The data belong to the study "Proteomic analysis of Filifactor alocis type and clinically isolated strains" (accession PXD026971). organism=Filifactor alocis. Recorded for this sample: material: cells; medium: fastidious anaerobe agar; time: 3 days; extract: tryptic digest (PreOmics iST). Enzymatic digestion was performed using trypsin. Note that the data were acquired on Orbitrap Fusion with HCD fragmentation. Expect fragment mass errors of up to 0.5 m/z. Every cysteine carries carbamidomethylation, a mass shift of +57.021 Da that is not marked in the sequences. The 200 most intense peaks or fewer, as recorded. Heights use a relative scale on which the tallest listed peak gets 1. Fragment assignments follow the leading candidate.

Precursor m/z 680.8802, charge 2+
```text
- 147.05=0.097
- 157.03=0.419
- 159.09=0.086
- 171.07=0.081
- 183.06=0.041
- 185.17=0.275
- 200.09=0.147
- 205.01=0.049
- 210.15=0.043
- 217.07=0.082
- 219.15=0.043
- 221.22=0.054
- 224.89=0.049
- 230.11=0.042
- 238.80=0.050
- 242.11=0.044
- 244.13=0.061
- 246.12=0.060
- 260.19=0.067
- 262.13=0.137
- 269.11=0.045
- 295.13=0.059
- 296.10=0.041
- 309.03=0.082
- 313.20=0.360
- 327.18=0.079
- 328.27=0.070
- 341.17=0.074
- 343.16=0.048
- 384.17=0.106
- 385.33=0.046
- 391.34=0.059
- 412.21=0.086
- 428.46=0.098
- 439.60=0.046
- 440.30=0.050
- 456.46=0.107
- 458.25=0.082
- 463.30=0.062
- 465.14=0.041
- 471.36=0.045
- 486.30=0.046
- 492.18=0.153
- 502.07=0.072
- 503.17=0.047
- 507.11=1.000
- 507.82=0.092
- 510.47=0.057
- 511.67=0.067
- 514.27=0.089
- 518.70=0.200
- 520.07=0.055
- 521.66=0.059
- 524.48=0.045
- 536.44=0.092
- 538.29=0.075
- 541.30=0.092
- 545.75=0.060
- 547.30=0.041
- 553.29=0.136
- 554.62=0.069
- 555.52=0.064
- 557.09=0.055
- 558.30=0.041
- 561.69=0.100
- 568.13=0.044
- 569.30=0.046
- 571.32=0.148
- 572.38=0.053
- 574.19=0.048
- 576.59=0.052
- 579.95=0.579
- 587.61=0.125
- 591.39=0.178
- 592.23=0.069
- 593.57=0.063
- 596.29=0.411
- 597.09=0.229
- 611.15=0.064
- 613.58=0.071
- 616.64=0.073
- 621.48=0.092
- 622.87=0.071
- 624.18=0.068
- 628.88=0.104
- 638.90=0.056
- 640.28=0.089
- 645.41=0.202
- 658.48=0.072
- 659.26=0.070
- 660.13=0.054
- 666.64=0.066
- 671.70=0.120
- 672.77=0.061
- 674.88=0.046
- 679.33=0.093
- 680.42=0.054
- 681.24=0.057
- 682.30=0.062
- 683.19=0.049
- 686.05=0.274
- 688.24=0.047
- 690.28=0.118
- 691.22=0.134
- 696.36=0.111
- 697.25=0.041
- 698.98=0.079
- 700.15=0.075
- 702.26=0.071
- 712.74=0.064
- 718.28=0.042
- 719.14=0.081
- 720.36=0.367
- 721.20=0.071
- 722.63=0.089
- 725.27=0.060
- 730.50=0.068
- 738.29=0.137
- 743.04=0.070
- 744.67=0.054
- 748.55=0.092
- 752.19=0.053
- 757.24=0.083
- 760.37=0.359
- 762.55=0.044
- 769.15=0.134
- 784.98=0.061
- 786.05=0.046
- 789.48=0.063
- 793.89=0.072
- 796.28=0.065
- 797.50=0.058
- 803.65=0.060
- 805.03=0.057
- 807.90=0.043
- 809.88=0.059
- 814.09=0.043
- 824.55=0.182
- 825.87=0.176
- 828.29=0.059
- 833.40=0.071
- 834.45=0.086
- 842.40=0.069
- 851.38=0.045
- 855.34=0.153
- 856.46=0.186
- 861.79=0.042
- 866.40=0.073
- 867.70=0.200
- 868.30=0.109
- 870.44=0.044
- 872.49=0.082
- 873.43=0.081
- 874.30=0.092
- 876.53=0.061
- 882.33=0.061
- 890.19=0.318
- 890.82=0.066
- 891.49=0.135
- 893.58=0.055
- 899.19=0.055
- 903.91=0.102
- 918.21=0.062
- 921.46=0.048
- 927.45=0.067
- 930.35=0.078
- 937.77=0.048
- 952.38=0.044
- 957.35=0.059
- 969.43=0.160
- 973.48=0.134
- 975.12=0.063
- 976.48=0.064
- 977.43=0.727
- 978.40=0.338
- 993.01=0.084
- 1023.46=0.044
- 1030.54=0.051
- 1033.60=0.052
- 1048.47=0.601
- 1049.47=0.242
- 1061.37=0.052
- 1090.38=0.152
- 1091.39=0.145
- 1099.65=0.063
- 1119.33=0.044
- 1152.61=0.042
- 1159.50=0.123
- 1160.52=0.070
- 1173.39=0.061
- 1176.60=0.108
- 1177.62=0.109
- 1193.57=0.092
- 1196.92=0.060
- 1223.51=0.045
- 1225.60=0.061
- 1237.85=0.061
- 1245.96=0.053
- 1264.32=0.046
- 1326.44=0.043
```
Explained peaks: 147.05 (y1 +K) | 260.19 (y2 +I) | 492.18 (y4 +TM) | 591.39 (y5 +V) | 720.36 (y6 +E) | 833.40 (y7 +L) | 890.19 (y8 +G) | 977.43 (y9 +S) | 1048.47 (y10 +A) | 1176.60 (y11 +Q) | 645.41 (y12++ +L) | 185.17 (b2 +AL) | 313.20 (b3 +Q) | 384.17 (b4 +A) | 1030.54 (y10-H2O) | 1159.50 (y11-NH3) | 579.95 (y11-H2O++) | 295.13 (b3-H2O) | 851.38 (b9-H2O) | 157.03 (a2) | 671.70 (precursor-H2O++) | 592.23 (y5 iso1) | 721.20 (y6 iso1) | 978.40 (y9 iso1) | 1049.47 (y10 iso1) | 1160.52 (y11-NH3 iso1)
Possible peptides: {"ALQASGLEVTMIK": "99%"}
Chemical formula: C59H105N15O19S | Theoretical neutral mass: 1359.7432 Da | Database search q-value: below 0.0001 | From protein: Small ribosomal subunit protein uS11 (rpsK, D6GQ46) | Protein positions: 103-115 | Protein's organism: Filifactor alocis | Neutral mass: 1359.746 Da | Order not shown by the fragments: T10-M11